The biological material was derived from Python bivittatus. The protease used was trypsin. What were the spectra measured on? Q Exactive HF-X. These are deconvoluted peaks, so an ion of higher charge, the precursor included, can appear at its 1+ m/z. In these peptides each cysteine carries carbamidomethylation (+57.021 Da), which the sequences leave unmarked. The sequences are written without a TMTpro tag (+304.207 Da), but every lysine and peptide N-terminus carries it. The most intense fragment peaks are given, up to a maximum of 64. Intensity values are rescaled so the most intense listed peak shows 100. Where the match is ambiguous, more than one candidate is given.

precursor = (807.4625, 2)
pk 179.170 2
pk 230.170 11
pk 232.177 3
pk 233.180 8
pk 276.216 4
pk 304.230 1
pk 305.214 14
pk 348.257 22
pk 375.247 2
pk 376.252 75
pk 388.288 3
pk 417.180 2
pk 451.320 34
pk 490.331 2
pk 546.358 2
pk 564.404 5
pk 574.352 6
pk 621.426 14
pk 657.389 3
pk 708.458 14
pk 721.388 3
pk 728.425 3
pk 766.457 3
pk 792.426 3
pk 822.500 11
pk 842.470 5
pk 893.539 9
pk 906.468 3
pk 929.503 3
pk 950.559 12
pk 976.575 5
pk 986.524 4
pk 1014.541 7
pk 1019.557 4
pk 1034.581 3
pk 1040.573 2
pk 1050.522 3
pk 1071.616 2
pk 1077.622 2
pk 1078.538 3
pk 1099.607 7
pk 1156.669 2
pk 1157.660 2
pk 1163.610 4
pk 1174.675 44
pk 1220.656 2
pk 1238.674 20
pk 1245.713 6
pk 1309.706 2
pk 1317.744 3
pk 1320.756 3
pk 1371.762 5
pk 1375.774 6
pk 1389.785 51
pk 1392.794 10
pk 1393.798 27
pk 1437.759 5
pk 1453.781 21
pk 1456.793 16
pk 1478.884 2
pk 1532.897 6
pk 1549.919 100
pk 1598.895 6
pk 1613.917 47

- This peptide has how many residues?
  10 residues.

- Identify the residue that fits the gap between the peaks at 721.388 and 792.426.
  A difference of 71.038 is observed; it matches alanine (A), residue mass 71.037.

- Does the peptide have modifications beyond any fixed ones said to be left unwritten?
  Yes, report oxidation on M4.

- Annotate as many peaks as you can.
  451.320 y1; 564.404 y2; 621.426 y3; 708.458 y4; 822.500 y5; 893.539 y6; 1040.573 y7; 1238.674 y9; 376.252 b1; 574.352 b3; 721.388 b4; 792.426 b5; 906.468 b6; 1050.522 b8; 1163.610 b9; 976.575 y7-CH4SO; 1077.622 y8-CH4SO; 1174.675 y9-CH4SO; 1220.656 y9-H2O; 657.389 b4-CH4SO; 728.425 b5-CH4SO; 842.470 b6-CH4SO; 929.503 b7-CH4SO; 986.524 b8-CH4SO; 1099.607 b9-CH4SO; 348.257 a1; 546.358 a3; 1613.917 precursor; 417.180 int PTM(+15.99)A; 305.214 intact tag

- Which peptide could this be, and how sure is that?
  APTM(+15.99)ANSGIK
Probability correct: 0.99